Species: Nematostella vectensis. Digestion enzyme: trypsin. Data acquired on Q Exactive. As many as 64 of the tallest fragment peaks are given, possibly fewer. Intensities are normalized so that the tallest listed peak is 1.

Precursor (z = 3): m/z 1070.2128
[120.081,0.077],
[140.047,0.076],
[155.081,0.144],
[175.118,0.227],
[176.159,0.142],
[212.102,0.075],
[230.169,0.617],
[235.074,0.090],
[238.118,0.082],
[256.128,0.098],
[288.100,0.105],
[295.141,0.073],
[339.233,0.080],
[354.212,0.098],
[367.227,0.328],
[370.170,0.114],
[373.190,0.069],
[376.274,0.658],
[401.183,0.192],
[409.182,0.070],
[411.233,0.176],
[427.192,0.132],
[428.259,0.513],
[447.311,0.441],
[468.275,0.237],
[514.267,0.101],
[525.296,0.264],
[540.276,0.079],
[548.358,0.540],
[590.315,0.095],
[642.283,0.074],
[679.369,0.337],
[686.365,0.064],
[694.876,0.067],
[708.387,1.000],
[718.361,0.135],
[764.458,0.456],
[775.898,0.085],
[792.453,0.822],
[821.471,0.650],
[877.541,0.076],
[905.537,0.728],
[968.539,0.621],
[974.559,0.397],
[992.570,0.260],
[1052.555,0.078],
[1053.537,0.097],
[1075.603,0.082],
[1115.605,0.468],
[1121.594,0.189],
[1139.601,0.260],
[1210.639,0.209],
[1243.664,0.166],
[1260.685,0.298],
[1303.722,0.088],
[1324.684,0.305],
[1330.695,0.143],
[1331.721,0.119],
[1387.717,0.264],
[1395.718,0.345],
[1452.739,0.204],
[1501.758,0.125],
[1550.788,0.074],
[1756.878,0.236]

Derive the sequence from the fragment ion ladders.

At charge 3+, a precursor m/z of 1070.2128 gives a neutral mass of 3207.617 Da.

We read the y series from the C-terminus, starting from water plus a proton (19.018):
y1 376.274: +357.256 = K(+229.16)
y2 447.311: +71.037 = A
y3 548.358: +101.047 = T
y4 708.387: +160.029 = C(+57.02)
y5 821.471: +113.084 = L/I
y6 968.539: +147.068 = F
y7 1115.605: +147.066 = F
y8 1243.664: +128.059 = Q
y9 1330.695: +87.031 = S
y10 1387.717: +57.022 = G
y11 1501.758: +114.041 = N
y? 1756.878: +255.120 = a gap, left open
Gap between the last y ion and the whole peptide (MH+): 1451.75 = a gap, left open

b series read N-terminus first; origin at a proton (1.007):
b1 367.227: +366.220 = H with the terminal +229.16
b2 468.275: +101.048 = T
b3 525.296: +57.021 = G
b5 679.369: +154.073 = maybe G + P; order not shown
b6 792.453: +113.084 = L/I
b7 905.537: +113.084 = L/I
b8 992.570: +87.033 = S
b9 1139.601: +147.031 = M(+15.99)
b10 1210.639: +71.038 = A
b11 1324.684: +114.045 = N
b12 1395.718: +71.034 = A
b13 1452.739: +57.021 = G

Partial sequence: (+229.16)-HTG[gap 154.073]LLSM(+15.99)ANAG[gap 255.120]NGSQFFLC(+57.02)TAK(+229.16). Each L may be isoleucine.

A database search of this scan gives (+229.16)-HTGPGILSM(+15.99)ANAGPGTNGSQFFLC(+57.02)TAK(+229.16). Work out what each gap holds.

- PG: calculated 154.074, observed 154.073
- PGT: calculated 255.122, observed 255.120
Calculated mass 3207.621 Da; observed 3207.617 Da.

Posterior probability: 99%
Fragment annotation: y1 = 376.274; y2 = 447.311; y3 = 548.358; y4 = 708.387; y5 = 821.471; y6 = 968.539; y7 = 1115.605; y8 = 1243.664; y9 = 1330.695; y10 = 1387.717; y11 = 1501.758; y14 = 1756.878; b1 = 367.227; b2 = 468.275; b3 = 525.296; b5 = 679.369; b6 = 792.453; b7 = 905.537; b8 = 992.570; b9 = 1139.601; b10 = 1210.639; b11 = 1324.684; b12 = 1395.718; b13 = 1452.739; b8-H2O = 974.559; b9-CH4SO = 1075.603; b9-H2O = 1121.594; b11-CH4SO = 1260.685; b12-CH4SO = 1331.721; b13-NH3²⁺ = 718.361; a1 = 339.233; a6 = 764.458; a7 = 877.541; internal GP = 155.081; internal GPG = 212.102; internal SM(+15.99) = 235.074; internal TGP-H2O = 238.118; internal TGP = 256.128; internal FF = 295.141; internal PGTN = 370.170; internal PGTNG = 427.192; imm(F) = 120.081; cleaved tag = 230.169